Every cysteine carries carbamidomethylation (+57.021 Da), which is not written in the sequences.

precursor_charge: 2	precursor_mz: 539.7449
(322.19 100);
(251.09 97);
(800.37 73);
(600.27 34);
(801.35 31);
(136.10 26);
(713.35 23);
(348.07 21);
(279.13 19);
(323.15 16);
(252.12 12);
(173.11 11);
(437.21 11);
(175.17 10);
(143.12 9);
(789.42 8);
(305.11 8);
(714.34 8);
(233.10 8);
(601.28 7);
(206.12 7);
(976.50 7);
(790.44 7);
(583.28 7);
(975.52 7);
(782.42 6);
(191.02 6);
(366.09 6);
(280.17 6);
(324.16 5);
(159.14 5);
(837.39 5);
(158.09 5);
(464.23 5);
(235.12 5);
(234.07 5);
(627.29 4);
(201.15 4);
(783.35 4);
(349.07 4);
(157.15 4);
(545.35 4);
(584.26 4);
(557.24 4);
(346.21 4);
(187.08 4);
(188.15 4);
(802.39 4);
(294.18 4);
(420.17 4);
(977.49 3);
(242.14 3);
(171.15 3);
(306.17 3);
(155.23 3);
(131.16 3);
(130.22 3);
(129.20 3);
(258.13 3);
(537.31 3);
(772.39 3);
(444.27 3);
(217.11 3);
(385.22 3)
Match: DYSLYDFR - very high
Mass error: -1.4 ppm
Cleavages seen: 6 of 7
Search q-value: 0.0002
Order not fixed by the main ion series: D1-Y2
Peaks accounted for: 136.10 is immonium Y, 157.15 is y1-H2O, 158.09 is y1-NH3, 175.17 is y1, 251.09 is a2, 279.13 is b2, 305.11 is y2-NH3, 322.19 is y2, 348.07 is b3-H2O, 366.09 is b3, 420.17 is y3-NH3, 437.21 is y3, 583.28 is y4-NH3, 600.27 is y4, 601.28 is y4 M+1, 713.35 is y5, 714.34 is y5 M+1, 782.42 is y6-H2O, 800.37 is y6, 801.35 is y6 M+1

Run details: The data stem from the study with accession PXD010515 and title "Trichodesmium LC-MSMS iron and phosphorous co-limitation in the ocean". Origin (species): Trichodesmium erythraeum IMS101. Protein digestion was performed with trypsin. The mass spectrometer used for acquisition was Orbitrap Fusion. Fragment m/z values are accurate only to about 0.5.